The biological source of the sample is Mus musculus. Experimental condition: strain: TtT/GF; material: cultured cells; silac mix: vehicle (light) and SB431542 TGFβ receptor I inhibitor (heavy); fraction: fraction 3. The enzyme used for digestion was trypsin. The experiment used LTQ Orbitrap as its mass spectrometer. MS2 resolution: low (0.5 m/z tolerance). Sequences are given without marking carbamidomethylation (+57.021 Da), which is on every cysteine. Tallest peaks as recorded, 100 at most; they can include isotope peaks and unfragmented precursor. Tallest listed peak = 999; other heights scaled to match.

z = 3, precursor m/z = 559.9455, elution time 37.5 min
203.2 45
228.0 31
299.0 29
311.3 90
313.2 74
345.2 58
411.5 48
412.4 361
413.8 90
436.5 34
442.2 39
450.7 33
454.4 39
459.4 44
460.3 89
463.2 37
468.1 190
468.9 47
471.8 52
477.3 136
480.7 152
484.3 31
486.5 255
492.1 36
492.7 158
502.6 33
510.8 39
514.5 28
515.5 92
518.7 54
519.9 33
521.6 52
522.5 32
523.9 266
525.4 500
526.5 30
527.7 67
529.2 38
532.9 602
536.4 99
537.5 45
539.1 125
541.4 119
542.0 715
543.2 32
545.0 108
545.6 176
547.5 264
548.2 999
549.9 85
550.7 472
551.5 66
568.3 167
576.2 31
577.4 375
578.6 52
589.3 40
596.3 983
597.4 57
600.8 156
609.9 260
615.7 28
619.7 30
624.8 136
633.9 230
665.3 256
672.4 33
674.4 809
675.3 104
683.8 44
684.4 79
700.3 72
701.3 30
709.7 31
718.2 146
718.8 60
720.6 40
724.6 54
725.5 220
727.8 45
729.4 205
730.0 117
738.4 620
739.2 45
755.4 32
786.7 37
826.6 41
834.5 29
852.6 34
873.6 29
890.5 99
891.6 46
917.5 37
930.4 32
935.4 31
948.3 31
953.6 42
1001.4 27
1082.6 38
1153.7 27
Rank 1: DSQEEEK[Label:13C(6)]TEALTSAK[Label:13C(6)]
ID confidence: firm
Modifications: a heavy SILAC label on K7 and a heavy SILAC label on K15 | Molecular formula: C55[13C]12H112N18O31 | Backbone bonds with an ion: 11 of 14 | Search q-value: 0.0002 | Order not shown by the fragments: D1-S2, S13-K15
Matched peaks:
| m/z | ion |
|---|---|
| 203.2 | b2 |
| 311.3 | y3 |
| 313.2 | b3-18 |
| 412.4 | y4 |
| 413.8 | y8(2+) |
| 442.2 | b4-18 |
| 460.3 | b4 |
| 477.3 | b8(2+) |
| 480.7 | y9(2+) |
| 492.7 | y13(3+) |
| 525.4 | y5 |
| 526.5 | y5 13C |
| 532.9 | b9-18(2+) |
| 536.4 | y10-18(2+) |
| 542.0 | b9(2+) |
| 545.6 | y10(2+) |
| 568.3 | b10-18(2+) |
| 577.4 | b10(2+) |
| 589.3 | b5 |
| 596.3 | y6 |
| 597.4 | y6 13C |
| 609.9 | y11(2+) |
| 624.8 | b11-18(2+) |
| 633.9 | b11(2+) |
| 674.4 | y12(2+) |
| 684.4 | b12(2+) |
| 718.2 | b6 |
| 725.5 | y7 |
| 729.4 | y13-18(2+) |
| 738.4 | y13(2+) |
| 826.6 | y8 |
| 953.6 | b8 |
| 1082.6 | b9 |